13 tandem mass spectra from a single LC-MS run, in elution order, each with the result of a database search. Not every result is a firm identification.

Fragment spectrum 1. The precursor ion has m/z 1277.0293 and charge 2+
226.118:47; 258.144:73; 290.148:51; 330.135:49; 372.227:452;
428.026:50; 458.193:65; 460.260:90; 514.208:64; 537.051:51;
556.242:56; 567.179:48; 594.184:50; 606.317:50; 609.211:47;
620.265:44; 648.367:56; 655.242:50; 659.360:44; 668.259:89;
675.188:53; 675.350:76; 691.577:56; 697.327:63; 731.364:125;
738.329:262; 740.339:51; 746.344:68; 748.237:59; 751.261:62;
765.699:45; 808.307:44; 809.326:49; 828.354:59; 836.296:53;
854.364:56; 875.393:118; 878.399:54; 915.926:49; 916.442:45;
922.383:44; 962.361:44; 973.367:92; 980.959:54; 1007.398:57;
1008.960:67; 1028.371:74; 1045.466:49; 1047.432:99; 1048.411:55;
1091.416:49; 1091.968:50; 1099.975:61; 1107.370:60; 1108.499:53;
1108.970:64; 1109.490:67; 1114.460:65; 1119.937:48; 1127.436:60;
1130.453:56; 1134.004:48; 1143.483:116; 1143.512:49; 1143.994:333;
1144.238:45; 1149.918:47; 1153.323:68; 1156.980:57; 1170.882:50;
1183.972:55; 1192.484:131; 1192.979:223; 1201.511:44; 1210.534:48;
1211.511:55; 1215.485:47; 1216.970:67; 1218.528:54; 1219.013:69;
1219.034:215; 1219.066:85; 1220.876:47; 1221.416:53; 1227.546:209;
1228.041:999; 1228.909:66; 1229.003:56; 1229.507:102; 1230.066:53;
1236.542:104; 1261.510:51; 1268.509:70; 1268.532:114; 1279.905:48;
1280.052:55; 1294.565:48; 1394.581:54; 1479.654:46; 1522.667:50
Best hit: APS[Phospho]EEELHGDQTDFGQGSQSPQK at M+1
Confidence in the match: probable
Identified fragments: y2-NH3 (258.144), y3 (372.227), b5 (594.184), y7 (731.364), b7-H3PO4 (738.329), a7 (808.307), b7 (836.296), b8-H3PO4 (875.393), y9 (916.442), b8 (973.367), b10-H3PO4 (1047.432), y20-H2O++ (1099.975), y20++ (1108.970), b21-H2O++ (1130.453), y21-H3PO4++ (1143.512), y21-NH3++ (1183.972), y21++ (1192.484), y21++ 13C (1192.979), parent-H3PO4++ (1227.546), parent-H3PO4++ 13C (1228.041), y14 (1522.667)

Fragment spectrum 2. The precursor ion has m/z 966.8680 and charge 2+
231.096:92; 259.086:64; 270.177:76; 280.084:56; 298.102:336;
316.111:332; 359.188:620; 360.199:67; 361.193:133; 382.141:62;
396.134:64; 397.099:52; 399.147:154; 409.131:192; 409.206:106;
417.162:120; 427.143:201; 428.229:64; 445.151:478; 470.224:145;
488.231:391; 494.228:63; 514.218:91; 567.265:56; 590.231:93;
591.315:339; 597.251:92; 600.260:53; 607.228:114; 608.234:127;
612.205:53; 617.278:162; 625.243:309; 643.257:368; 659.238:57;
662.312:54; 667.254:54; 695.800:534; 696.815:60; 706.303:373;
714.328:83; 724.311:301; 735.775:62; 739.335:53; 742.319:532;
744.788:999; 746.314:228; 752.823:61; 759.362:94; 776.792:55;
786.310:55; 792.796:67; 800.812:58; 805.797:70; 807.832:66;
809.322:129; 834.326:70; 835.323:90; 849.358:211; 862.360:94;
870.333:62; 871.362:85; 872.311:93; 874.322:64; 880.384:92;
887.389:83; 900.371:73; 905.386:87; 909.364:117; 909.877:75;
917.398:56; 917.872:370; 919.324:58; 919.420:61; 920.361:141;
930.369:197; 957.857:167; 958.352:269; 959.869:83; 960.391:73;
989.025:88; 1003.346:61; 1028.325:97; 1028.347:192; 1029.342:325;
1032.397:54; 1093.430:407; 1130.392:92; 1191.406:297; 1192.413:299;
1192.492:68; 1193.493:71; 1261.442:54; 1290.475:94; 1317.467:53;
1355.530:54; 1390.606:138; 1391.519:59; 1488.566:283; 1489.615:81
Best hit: EGEEPTVYS[Phospho]DEEEPKD
Confidence in the match: confident
Identified fragments: b3-H2O (298.102), b3 (316.111), y3 (359.188), a4 (417.162), b4-H2O (427.143), b4 (445.151), y4-H2O (470.224), y4 (488.231), y5-NH3 (600.260), y5 (617.278), b6-H2O (625.243), b6 (643.257), y12-H3PO4++ (695.800), a7 (714.328), b7-H2O (724.311), y12-H2O++ (735.775), b7 (742.319), y12++ (744.788), y6 (746.314), y13-NH3++ (800.812), y13++ (809.322), b8-H2O (887.389), b8 (905.386), parent-H3PO4++ (917.872), y8-H3PO4 (930.369), parent-H2O++ (957.857), parent-NH3++ (958.352), y8 (1028.347), y9-H3PO4 (1093.430), y9 (1191.406), y9 13C (1192.413), y10-H3PO4 (1192.492), y10-H3PO4 13C (1193.493), y10 (1290.475), y12-H3PO4 (1390.606), y11 (1391.519), y12 (1488.566)

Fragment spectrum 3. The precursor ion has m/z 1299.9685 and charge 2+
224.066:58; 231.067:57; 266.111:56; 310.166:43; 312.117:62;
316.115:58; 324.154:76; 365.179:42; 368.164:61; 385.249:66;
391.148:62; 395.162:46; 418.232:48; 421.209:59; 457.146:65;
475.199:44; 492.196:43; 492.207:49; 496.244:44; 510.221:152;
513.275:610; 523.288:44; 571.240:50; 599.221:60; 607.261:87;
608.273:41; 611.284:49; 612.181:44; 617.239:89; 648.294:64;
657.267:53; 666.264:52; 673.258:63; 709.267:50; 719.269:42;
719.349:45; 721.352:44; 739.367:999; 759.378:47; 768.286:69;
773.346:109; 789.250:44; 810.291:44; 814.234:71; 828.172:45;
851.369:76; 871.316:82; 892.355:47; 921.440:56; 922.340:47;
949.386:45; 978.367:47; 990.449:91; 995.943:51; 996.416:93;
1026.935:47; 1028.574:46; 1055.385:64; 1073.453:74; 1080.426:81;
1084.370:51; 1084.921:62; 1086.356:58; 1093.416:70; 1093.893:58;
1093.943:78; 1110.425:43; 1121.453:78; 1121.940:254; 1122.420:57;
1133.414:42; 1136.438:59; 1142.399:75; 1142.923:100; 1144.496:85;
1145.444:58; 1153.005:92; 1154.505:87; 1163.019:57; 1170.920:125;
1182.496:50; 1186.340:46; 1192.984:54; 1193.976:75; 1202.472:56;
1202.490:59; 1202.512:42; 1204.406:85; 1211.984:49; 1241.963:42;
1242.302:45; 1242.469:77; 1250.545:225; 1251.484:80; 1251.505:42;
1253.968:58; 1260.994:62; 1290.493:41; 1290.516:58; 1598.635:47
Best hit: EEGPPPPS[Phospho]PDGAS[Phospho]S[Phospho]DAEPEPPSGR
Confidence in the match: likely
Identified fragments: b3 (316.115), int. PEP (324.154), b4-H2O (395.162), int. PEPP (421.209), b5-H2O (492.207), y5-NH3 (496.244), b5 (510.221), y5 (513.275), b6 (607.261), y7-H2O (721.352), y7 (739.367), b8-H3PO4 (773.346), y8-NH3 (851.369), b8 (871.316), y9-H2O (921.440), y21-H3PO4++ (1093.416), y20++ (1093.893), y22-H3PO4++ (1121.940), b11-H2O (1122.420), y21-H2O++ (1133.414), y21++ (1142.399), y22++ (1170.920), y12-H3PO4 (1290.493)

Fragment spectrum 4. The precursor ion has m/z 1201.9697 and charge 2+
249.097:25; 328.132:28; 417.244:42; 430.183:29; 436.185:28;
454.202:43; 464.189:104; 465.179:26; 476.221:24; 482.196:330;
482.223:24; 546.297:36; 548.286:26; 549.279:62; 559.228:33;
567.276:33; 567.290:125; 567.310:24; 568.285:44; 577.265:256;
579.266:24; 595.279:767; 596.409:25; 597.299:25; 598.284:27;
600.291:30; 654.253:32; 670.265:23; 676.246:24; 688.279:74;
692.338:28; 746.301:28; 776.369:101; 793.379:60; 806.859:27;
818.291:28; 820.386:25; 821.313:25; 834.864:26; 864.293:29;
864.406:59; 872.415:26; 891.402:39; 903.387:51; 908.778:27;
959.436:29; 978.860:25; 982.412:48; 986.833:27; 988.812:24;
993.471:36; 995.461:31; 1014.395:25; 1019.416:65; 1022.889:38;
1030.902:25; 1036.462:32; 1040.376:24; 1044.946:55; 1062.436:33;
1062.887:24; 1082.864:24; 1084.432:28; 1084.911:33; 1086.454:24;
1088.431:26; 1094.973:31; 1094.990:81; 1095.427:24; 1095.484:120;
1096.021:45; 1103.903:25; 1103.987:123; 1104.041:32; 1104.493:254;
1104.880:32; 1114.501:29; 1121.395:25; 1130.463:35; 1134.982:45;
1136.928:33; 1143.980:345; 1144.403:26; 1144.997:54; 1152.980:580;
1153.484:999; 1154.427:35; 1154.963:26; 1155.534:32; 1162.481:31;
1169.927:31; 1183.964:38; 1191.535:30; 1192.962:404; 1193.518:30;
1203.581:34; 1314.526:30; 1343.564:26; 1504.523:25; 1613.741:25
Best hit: ESQHIPTAEGAS[Phospho]GS[Phospho]N[Deamidated]TEEEIR
Confidence in the match: possible
Also possible: ESQHIPTAEGAS[Phospho]GS[Phospho]NTEEEIR at M+1 (unlikely)
Identified fragments under the best match: y3 (417.244), a4 (454.202), b4-H2O (464.189), b4-NH3 (465.179), b4 (482.196), y4 (546.297), b5-H2O (577.265), b5 (595.279), b6 (692.338), y6 (776.369), b7 (793.379), b8 (864.406), y7 (891.402), b9 (993.471), y8-H2O (1040.376), y19-H3PO4++ (1044.946), y19-H2O++ (1084.911), b11-NH3 (1104.493), parent-H3PO4++ (1152.980), parent-H3PO4++ 13C (1153.484), parent-H2O++ (1192.962)

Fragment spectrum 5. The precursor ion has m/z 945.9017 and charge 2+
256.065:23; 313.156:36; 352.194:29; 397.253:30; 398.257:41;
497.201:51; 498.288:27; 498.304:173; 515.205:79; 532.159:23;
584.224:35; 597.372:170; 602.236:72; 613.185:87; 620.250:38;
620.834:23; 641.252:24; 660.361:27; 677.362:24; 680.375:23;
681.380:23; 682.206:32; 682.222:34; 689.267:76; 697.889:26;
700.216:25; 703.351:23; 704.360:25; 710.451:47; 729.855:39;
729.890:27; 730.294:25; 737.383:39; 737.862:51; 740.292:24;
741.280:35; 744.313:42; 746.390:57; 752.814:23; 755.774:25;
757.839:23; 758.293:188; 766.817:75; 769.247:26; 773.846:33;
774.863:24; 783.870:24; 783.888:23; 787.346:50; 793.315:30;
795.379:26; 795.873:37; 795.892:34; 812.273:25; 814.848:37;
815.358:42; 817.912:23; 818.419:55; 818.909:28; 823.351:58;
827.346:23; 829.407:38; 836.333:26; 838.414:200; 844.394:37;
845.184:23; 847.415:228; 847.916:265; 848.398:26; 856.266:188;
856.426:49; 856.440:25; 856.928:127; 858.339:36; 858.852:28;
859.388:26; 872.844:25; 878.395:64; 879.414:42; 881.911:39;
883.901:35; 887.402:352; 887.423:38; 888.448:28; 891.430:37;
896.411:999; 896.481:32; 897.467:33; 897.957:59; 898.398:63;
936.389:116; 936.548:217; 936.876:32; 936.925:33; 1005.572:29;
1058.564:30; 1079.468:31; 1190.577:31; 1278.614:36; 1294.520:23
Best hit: SDDS[Phospho]KSSS[Phospho]PELVTHLK at M+1
Confidence in the match: probable
Identified fragments: int. THL (352.194), y3 (397.253), y4 (498.304), b5-H3PO4 (515.205), y5 (597.372), b6-H3PO4 (602.236), b5 (613.185), int. PELVTH (677.362), b6-H2O (682.206), b7-H3PO4 (689.267), b6 (700.216), y12++ (703.351), y6 (710.451), y13-H3PO4++ (737.862), b14-H3PO4++ (766.817), b7-H2O (769.247), y14-H3PO4++ (795.379), b15-H3PO4++ (823.351), b8-H3PO4 (856.266), parent-H3PO4++ (896.411), parent-H2O++ (936.389), y8 (936.548), parent-NH3++ (936.876), y9-H3PO4 (1005.572), y10 (1190.577), b12-H3PO4 (1294.520)

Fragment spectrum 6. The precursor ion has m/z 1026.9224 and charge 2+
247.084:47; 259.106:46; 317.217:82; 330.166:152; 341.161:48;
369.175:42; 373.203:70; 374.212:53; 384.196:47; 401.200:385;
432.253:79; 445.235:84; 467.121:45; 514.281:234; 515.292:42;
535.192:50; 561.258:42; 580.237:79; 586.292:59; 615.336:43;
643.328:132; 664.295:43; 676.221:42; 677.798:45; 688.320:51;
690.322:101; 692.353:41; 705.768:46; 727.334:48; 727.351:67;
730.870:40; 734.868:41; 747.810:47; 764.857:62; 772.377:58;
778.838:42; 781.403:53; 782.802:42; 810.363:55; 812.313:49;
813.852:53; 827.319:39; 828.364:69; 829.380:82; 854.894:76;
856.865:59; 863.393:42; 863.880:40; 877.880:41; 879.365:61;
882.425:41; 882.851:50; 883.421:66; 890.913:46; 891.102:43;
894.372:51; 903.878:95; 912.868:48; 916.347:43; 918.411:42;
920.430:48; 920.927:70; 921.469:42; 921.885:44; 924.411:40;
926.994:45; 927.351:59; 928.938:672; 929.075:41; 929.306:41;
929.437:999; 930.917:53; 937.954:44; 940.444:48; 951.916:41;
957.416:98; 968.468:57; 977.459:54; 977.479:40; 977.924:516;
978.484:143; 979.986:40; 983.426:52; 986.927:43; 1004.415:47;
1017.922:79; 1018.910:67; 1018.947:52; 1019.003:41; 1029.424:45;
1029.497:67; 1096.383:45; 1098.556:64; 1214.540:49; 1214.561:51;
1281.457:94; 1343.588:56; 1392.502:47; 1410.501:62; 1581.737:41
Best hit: SLEAIEEKES[Phospho]S[Phospho]EEN[Deamidated]GKL
Confidence in the match: likely
Identified fragments: y3 (317.217), b3 (330.166), b4 (401.200), y4 (432.253), b5 (514.281), a6 (615.336), b6 (643.328), y6 (690.322), y11++ (705.768), b7 (772.377), y15-H3PO4++ (877.880), parent-H3PO4++ (977.924), parent-H2O++ (1017.922), b9 (1029.497), y10 (1281.457), y11-H2O (1392.502), y11 (1410.501)

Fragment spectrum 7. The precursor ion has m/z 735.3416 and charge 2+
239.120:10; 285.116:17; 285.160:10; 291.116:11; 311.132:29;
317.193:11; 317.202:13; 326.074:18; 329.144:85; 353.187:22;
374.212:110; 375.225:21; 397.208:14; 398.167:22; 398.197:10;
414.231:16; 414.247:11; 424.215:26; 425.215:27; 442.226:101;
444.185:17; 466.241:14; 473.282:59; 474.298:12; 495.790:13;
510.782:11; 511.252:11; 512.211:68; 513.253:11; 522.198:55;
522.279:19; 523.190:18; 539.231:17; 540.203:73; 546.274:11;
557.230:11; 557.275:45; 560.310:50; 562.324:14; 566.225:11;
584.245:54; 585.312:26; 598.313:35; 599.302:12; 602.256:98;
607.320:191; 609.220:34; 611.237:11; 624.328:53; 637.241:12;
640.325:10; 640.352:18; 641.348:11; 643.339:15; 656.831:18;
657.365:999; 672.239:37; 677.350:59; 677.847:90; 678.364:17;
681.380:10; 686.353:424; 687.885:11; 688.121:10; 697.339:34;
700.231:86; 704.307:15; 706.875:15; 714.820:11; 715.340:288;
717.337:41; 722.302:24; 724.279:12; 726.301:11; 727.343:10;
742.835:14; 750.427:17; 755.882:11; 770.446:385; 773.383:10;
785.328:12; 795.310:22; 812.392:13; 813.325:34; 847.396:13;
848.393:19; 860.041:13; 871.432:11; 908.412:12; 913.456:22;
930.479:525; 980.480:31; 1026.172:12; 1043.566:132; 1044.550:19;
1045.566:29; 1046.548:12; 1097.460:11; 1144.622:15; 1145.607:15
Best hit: SAS[Phospho]TLC[Carbamidomethyl]LPSVGAAR
Confidence in the match: probable
Also possible: S[Phospho]ASTLC[Carbamidomethyl]LPSVGAAR (unlikely)
Identified fragments under the best match: y3 (317.193), b3 (326.074), b4-H3PO4 (329.144), y4 (374.212), b5-H3PO4 (442.226), y5 (473.282), a5 (512.211), b5-H2O (522.198), y10++ (522.279), b5 (540.203), y6 (560.310), b6-H3PO4 (602.256), y12-H3PO4++ (607.320), y7-NH3 (640.352), y7 (657.365), a6 (672.239), parent-H3PO4++ (686.353), b6 (700.231), b7-H3PO4 (715.340), y8 (770.446), a7 (785.328), b7-H2O (795.310), b8-H3PO4 (812.392), b7 (813.325), y9-NH3 (913.456), y9 (930.479), y10 (1043.566), y11 (1144.622)

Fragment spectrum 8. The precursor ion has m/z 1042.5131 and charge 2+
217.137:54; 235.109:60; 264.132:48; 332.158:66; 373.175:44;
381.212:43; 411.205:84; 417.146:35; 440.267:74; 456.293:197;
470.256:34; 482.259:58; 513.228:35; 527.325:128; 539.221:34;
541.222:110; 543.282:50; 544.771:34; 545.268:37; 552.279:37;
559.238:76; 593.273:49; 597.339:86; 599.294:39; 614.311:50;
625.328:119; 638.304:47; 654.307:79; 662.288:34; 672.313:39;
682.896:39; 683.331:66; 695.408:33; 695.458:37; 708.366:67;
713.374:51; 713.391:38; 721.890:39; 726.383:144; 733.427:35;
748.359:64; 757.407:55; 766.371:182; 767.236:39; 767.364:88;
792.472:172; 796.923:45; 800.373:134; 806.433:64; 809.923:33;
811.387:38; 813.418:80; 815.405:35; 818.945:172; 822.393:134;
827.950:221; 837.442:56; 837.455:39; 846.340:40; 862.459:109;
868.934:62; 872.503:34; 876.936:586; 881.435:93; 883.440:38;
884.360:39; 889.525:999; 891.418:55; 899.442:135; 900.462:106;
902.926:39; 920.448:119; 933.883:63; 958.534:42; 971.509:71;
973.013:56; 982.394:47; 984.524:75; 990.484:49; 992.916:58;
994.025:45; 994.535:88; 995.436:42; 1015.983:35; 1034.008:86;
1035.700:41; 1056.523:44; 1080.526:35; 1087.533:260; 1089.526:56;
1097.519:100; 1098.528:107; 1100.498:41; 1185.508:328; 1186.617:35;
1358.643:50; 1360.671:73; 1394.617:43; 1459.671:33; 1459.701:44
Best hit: PFSPPVTSNTS[Phospho]PPPAAPLAR
Confidence in the match: confident
Identified fragments: a2 (217.137), int. FS (235.109), b3 (332.158), int. SPPV (381.212), b4-H2O (411.205), y4 (456.293), int. PPVTS (482.259), y5 (527.325), a6 (597.339), b6 (625.328), y7 (695.408), b7-H2O (708.366), b7 (726.383), y8 (792.472), b8 (813.418), y17-H3PO4++ (827.950), y9-NH3 (872.503), y17++ (876.936), y9 (889.525), y18++ (920.448), y10-H3PO4 (958.534), parent-NH3++ (1034.008), y10 (1056.523), b11-H3PO4 (1097.519), b11-H3PO4 13C (1098.528), y13 (1358.643), y14 (1459.701)

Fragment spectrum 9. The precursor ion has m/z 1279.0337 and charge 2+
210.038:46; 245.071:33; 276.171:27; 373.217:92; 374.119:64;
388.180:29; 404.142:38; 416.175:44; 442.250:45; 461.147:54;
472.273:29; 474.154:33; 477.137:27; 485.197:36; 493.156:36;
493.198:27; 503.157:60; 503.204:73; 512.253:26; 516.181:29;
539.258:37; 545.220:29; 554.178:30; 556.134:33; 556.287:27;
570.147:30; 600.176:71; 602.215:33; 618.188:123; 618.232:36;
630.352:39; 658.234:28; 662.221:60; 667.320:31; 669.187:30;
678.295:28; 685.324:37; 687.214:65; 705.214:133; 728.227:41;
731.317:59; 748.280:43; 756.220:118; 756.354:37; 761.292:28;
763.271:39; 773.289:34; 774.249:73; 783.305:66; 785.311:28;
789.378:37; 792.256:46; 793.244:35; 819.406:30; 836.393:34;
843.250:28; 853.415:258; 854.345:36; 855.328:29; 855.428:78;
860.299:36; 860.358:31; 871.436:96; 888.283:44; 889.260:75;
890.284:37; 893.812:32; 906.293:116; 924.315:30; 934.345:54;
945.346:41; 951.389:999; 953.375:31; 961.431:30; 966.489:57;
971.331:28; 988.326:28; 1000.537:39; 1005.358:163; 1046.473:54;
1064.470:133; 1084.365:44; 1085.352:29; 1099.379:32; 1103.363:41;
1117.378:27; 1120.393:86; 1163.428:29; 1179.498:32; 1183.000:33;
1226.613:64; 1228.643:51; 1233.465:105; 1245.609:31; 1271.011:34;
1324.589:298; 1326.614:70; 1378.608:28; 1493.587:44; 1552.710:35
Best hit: DEEEDSSNVDLPYIPAENS[Phospho]PTR
Confidence in the match: confident
Identified fragments: y2 (276.171), y3 (373.217), b3 (374.119), int. SSNV (388.180), int. DSSN (404.142), int. SNVD (416.175), int. EEDS (461.147), b4 (503.157), y5-H3PO4 (556.287), b5-H2O (600.176), b5 (618.188), y6-H3PO4 (685.324), b6-H2O (687.214), b6 (705.214), y7-H3PO4 (756.354), b7-H2O (774.249), y6 (783.305), b7 (792.256), y8-H3PO4 (853.415), y7 (854.345), b8-H2O (888.283), b8-NH3 (889.260), b8 (906.293), y8 (951.389), y17-H2O++ (961.431), y9-H3PO4 (966.489), b9-NH3 (988.326), b9 (1005.358), y9-H2O (1046.473), y9 (1064.470), b10-NH3 (1103.363), b10 (1120.393), y11-H3PO4 (1226.613), b11 (1233.465), y11 (1324.589), b13 (1493.587), y13 (1552.710)

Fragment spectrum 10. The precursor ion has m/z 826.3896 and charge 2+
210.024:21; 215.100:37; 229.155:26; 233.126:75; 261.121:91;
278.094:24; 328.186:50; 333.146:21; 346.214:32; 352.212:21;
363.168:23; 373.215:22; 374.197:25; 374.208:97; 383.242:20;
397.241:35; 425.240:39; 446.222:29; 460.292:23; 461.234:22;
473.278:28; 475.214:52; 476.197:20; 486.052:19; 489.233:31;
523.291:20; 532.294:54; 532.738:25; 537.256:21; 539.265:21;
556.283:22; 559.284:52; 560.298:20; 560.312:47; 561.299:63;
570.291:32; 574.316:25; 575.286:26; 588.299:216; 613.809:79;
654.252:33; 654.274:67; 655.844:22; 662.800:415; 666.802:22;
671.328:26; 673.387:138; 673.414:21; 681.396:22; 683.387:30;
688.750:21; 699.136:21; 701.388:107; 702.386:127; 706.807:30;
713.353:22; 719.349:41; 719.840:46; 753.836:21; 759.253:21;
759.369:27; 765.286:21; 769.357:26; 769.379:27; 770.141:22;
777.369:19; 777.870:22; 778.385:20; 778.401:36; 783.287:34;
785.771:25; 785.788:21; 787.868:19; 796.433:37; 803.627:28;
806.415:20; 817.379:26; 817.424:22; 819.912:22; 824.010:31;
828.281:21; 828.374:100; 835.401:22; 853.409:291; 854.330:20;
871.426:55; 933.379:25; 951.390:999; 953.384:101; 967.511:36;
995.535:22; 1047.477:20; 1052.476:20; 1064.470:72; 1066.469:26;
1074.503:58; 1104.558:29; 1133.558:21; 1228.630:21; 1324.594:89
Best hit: VDLPYIPAENS[Phospho]PTR
Confidence in the match: probable
Identified fragments: b2 (215.100), int. PY-CO (233.126), int. PY (261.121), b3 (328.186), y3 (373.215), a4 (397.241), b4 (425.240), y8++ (476.197), int. DLPY (489.233), y9++ (532.738), y5-H3PO4 (556.283), b5-H2O (570.291), b5 (588.299), y11-H3PO4++ (613.809), y5 (654.252), y11-NH3++ (654.274), y11++ (662.800), a6 (673.387), b6-H2O (683.387), b6 (701.388), y12++ (719.349), y6-H2O (765.286), y6 (783.287), parent-H2O++ (817.379), y8-H3PO4 (853.409), y7 (854.330), y8-H2O (933.379), y8 (951.390), y9 (1064.470), y11 (1324.594)

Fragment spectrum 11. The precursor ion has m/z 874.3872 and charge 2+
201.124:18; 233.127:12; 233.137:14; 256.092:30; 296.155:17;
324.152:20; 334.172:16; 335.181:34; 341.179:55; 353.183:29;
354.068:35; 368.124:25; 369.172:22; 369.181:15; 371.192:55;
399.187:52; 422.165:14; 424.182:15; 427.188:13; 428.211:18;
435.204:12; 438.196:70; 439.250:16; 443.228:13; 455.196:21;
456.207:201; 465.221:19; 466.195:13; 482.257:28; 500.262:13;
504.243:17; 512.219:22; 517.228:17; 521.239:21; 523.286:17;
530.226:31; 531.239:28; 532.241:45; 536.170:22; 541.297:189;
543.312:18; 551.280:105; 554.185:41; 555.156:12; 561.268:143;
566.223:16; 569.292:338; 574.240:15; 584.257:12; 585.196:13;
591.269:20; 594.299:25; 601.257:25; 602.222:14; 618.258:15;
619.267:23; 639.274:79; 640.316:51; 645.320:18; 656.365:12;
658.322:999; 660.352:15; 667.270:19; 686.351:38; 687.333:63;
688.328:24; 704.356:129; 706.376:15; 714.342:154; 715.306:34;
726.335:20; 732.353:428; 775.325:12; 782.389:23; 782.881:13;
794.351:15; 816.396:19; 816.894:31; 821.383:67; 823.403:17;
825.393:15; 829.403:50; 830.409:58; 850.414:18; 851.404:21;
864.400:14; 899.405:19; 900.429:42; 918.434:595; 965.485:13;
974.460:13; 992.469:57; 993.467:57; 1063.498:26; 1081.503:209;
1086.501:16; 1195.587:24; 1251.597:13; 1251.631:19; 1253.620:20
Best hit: SLS[Phospho]EGLYPYPPEMGK
Confidence in the match: likely
Also possible: S[Phospho]LSEGLYPYPPEMGK (unlikely)
Identified fragments under the best match: b2 (201.124), y3 (335.181), int. S[Phospho]EG (354.068), b3 (368.124), b4-H3PO4 (399.187), int. PPEM (455.196), b5-H3PO4 (456.207), int. PPEMG (512.219), int. YPYP (521.239), y9-H2O++ (532.241), b5-H2O (536.170), b5 (554.185), y5 (561.268), b6-H3PO4 (569.292), a6 (639.274), y6-H2O (640.316), y6 (658.322), b6 (667.270), int. PYPPEM (715.306), b7-H3PO4 (732.353), y7 (821.383), parent-H3PO4++ (825.393), b8-H3PO4 (829.403), y8-H2O (900.429), y8 (918.434), b9-H3PO4 (992.469), b9-H3PO4 13C (993.467), y9-H2O (1063.498), y9 (1081.503), y11 (1251.597)

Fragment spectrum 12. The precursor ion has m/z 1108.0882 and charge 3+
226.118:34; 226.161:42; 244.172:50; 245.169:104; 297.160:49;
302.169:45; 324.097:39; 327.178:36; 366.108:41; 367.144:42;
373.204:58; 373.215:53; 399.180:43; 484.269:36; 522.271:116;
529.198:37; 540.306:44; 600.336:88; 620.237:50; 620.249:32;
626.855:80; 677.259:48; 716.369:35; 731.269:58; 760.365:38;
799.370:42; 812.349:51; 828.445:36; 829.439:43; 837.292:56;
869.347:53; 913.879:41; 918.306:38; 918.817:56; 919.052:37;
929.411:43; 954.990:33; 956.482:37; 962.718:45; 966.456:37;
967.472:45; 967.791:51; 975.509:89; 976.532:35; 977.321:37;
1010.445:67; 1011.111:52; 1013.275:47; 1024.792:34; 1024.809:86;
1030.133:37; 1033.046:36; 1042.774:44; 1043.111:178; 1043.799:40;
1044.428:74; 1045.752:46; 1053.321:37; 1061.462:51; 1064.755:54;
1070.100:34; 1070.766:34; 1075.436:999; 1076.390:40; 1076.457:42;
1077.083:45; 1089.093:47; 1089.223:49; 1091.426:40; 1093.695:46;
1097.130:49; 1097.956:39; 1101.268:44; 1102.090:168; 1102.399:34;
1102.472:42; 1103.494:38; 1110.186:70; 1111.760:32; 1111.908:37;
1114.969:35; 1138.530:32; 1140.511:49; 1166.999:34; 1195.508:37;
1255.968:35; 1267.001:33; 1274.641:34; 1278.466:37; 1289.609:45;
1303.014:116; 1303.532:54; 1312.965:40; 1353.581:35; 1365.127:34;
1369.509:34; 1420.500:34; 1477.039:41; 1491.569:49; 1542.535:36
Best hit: GS[Phospho]VAGS[Phospho]VGC[Carbamidomethyl]C[Carbamidomethyl]S[Phospho]ERQEEDGLEFLDNLEPK
Confidence in the match: likely
Identified fragments: b3-H3PO4 (226.118), b4-H3PO4 (297.160), b3 (324.097), y3 (373.204), y5 (600.336), b7-H3PO4 (620.249), b8-H3PO4 (677.259), y7 (828.445), b9-H3PO4 (837.292), b16-H3PO4++ (918.306), y16++ (966.456), y8 (975.509), b17++ (1024.809), b18++ (1053.321), parent-H3PO4+++ (1075.436), parent-H2O+++ (1102.090), parent-NH3+++ (1102.399), y11 (1274.641), y21++ (1303.014), b23-H3PO4++ (1312.965), y25-NH3++ (1491.569)

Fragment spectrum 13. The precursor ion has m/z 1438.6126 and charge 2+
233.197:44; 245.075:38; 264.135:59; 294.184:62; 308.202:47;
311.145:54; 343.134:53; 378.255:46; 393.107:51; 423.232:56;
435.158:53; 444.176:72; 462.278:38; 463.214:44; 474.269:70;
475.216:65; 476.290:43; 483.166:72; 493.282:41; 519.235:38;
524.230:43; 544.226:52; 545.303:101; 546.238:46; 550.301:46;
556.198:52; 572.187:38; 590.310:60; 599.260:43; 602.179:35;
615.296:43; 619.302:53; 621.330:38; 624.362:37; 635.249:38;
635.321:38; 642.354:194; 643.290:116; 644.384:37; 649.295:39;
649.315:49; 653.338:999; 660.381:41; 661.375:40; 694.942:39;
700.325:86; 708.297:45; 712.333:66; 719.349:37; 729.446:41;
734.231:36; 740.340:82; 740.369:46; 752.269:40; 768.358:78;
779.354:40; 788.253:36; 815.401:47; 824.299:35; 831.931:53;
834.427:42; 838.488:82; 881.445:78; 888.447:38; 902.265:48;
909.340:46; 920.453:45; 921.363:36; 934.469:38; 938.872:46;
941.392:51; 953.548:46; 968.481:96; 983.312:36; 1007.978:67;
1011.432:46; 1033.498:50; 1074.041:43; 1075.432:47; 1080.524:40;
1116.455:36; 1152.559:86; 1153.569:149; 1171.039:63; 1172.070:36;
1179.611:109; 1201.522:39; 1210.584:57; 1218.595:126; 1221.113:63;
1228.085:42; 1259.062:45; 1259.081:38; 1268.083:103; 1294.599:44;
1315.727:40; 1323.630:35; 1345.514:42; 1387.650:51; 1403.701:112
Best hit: DEPPPLS[Phospho]PAPLT[Phospho]PAT[Phospho]PSSLDPFFSR
Confidence in the match: likely
Identified fragments: b2 (245.075), y5-H2O (635.321), b6 (649.315), y5 (653.338), y6 (768.358), y7 (881.445), y8 (968.481), y10 (1152.559)

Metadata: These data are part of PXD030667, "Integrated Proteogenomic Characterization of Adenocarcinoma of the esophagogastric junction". Organism of origin: Homo sapiens. The proteins underwent trypsin digestion. Spectra were acquired on autoflex.